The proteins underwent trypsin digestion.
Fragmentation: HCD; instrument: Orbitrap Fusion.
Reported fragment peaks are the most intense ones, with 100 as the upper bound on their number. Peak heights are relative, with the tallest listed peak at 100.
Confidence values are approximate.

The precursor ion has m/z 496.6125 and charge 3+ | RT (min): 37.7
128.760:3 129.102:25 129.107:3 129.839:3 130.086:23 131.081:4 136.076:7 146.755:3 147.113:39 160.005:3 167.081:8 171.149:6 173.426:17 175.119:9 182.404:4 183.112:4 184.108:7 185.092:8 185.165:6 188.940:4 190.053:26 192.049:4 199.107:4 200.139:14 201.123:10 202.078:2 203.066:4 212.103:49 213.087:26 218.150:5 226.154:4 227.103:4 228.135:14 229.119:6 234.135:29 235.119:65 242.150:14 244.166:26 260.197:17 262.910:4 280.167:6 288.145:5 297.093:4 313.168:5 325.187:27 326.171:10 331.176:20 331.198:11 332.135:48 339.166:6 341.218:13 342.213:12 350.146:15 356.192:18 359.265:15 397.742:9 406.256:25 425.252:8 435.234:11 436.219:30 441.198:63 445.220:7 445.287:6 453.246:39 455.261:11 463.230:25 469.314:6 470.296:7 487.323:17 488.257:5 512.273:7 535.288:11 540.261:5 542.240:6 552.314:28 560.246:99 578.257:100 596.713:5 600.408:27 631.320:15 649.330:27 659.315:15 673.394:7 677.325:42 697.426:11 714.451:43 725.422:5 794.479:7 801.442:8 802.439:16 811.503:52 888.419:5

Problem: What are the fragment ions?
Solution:
y1+ +K: 147.113
y2+ +I: 260.197
y3+ +V: 359.265
y4+ +Q: 487.323
y4++: 244.166
y5+ +L: 600.408
y6+ +N: 714.451
y7+ +P: 811.503
y7++: 406.256
b2+ +HP: 235.119
b3+ +D: 350.146
b4+ +I: 463.230
b5+ +D: 578.257
b6+ +V: 677.325
b6++: 339.166
b8+ +PN: 888.419
y1-H2O+: 129.102
y1-NH3+: 130.086
y4-H2O+: 469.314
y4-NH3+: 470.296
y6-NH3+: 697.426
y7-NH3+: 794.479
y7-NH3++: 397.742
b3-H2O+: 332.135
b4-H2O+: 445.220
b5-H2O+: 560.246
b6-H2O+: 659.315
a4+: 435.234
a6+: 649.330
PN-CO internal: 184.108
PD-CO internal: 185.092
NL-CO internal: 200.139
DI-CO internal: 201.123
PN internal: 212.103
PD internal: 213.087
NL internal: 228.135
DI internal: 229.119
LQ internal: 242.150
PNL internal: 325.187
PDI internal: 326.171
LQV internal: 341.218
NLQ internal: 356.192
PDID internal: 441.198
PNLQ internal: 453.246
NLQV internal: 455.261
PNLQV internal: 552.314

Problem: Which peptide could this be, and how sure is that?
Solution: HPDIDVPNLQVIK
Est. probability: 99%

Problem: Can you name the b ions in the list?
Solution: b2, b3, b4, b5, b6 and b8.

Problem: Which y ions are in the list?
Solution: y1, y2, y3, y4, y5, y6 and y7.

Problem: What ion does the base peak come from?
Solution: mz=578.257; ion=b5+; description=the first 5 residues (HPDID), charge 1+